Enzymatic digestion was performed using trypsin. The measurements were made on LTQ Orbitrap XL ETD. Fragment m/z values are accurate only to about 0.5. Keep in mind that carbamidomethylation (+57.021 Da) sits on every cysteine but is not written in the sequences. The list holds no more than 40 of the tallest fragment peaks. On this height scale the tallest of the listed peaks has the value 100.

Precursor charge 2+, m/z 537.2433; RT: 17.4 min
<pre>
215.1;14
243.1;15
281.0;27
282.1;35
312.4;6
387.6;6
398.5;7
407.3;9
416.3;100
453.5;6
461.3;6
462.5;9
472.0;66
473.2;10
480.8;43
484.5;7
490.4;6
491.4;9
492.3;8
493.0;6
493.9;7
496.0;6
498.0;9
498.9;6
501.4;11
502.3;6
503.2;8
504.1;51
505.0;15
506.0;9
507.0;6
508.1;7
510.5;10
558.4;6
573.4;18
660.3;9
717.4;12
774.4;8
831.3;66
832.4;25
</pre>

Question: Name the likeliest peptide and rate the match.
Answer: IEGGGSTCHR, 99%

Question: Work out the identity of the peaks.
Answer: 215.1 a2 | 243.1 b2 | 407.3 y8-H2O^2+ | 416.3 y8^2+ | 472.0 y9-H2O^2+ | 473.2 a6 | 480.8 y9^2+ | 573.4 y4 | 660.3 y5 | 717.4 y6 | 774.4 y7 | 831.3 y8 | 832.4 y8 iso1